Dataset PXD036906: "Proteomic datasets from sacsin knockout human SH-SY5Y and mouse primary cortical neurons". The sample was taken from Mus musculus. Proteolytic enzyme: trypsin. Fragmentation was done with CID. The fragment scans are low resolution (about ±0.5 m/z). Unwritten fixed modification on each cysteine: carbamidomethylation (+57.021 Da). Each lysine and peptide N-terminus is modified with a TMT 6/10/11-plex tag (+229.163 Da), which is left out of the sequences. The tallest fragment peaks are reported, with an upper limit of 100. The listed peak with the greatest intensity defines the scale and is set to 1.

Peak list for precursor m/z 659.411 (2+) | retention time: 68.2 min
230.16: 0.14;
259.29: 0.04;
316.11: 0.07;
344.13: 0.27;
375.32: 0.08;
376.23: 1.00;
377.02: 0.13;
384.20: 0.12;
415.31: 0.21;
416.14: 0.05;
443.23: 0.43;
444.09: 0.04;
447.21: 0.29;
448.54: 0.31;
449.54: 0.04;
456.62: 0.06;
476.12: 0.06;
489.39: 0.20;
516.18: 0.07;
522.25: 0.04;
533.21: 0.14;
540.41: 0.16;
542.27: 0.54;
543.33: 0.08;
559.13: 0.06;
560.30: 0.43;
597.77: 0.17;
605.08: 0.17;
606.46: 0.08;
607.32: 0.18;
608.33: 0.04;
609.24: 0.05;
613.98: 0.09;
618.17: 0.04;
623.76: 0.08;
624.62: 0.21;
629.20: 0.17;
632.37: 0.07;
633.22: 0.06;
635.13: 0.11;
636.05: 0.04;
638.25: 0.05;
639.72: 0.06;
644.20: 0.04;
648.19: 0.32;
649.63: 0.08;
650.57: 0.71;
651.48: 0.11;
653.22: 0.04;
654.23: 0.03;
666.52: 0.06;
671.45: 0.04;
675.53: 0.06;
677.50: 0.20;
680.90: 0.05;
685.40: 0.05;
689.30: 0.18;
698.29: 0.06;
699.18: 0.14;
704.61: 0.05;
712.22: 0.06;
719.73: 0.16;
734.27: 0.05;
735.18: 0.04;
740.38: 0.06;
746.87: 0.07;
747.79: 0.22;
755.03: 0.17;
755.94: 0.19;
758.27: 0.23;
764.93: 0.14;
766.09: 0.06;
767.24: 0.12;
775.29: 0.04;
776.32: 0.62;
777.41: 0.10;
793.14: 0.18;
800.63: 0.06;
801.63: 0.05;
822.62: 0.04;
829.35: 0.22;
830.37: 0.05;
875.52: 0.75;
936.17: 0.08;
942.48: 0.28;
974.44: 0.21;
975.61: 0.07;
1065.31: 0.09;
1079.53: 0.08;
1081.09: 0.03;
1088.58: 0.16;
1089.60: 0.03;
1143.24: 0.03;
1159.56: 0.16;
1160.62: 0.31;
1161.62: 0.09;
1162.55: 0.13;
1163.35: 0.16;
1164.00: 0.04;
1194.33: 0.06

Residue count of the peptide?
The peptide is 8 residues long.

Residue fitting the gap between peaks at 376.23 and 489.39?
The spacing comes out at 113.16. That corresponds to leucine or isoleucine (L/I), residue mass 113.08.

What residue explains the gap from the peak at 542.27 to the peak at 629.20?
Subtraction gives 86.93, which matches the residue mass of serine (S) (87.03).

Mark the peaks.
a1 = 316.11, b1 = 344.13, y1 = 376.23, b2 = 443.23, b2 iso1 = 444.09, y2 = 489.39, b3 = 542.27, y3 = 560.30, b4 = 629.20, precursor-18(2+) = 650.57, y4-18 = 671.45, y4 = 689.30, b5-18 = 740.38, b5 = 758.27, y5 = 776.32, y5 iso1 = 777.41, b6 = 829.35, b6 iso1 = 830.37, y6 = 875.52, b7 = 942.48, y7 = 974.44, y7 iso1 = 975.61

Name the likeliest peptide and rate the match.
NVVSEALK (99%)

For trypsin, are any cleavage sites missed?
The peptide contains none.

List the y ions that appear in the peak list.
y1, y2, y3, y4, y5, y6 and y7.

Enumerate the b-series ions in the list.
b1, b2, b3, b4, b5, b6 and b7.